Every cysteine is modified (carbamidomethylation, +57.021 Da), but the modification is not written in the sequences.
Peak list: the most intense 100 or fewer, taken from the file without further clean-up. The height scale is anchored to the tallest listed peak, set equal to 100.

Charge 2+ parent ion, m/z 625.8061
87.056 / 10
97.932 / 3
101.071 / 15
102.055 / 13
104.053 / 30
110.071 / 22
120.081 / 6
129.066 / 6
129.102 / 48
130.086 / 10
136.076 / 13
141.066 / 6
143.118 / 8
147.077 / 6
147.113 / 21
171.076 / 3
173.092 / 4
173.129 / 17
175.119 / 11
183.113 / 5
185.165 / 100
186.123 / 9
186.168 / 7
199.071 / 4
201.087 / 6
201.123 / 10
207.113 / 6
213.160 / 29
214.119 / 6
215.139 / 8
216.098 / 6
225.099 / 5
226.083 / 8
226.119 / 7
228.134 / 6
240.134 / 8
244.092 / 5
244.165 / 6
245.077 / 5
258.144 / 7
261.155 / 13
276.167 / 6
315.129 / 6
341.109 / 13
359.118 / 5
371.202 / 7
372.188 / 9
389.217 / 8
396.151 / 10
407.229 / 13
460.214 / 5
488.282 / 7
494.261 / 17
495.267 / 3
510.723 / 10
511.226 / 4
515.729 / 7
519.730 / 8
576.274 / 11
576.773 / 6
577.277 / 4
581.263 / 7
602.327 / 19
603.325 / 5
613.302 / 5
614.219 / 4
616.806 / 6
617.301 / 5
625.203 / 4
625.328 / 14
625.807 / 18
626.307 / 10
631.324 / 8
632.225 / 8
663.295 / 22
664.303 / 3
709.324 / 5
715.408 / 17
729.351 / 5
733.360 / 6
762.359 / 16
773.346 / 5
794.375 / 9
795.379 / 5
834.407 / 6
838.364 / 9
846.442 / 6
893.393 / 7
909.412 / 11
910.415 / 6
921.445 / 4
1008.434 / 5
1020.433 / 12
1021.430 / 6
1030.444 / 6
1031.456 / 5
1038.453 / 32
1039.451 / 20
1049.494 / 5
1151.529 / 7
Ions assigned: y1+ +K 147.113; y3+ +PY 407.229; y4+ +S 494.261; y5+ +H 631.324; y7+ +DY 909.412; y8+ +E 1038.453; y8++ 519.730; y9+ +I 1151.529; y9++ 576.274; b2+ +VI 213.160; y1-H2O+ 129.102; y1-NH3+ 130.086; y3-H2O+ 389.217; y8-H2O+ 1020.433; y8-H2O++ 510.723; a2+ 185.165; parent-H2O++ 616.806; parent++ 625.807; E immonium 102.055; H immonium 110.071; Y immonium 136.076; a2+ iso1 186.168; y4+ iso1 495.267; y8-H2O++ iso1 511.226; y9++ iso1 576.773; y9++ iso2 577.277; parent++ iso1 626.307; y7+ iso1 910.415; y8-H2O+ iso1 1021.430; y8+ iso1 1039.451
Proposed sequence: VIEDYHSPYK
Conf.: 0.99
Modifications: none; Formula: C58H83N13O18; Calculated mass: 1249.5979 Da; Precursor mass error: -0.2 ppm; Matched intensity: 47%; Bonds covered: 7 of 9; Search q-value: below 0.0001; Measured neutral mass: 1249.598 Da; Residues whose order the peaks leave open: D4-Y5, P8-Y9

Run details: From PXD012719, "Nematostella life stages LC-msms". In terms of species, the sample is from Nematostella vectensis. The proteins had been digested by trypsin. Fragmentation: HCD; instrument: Q Exactive.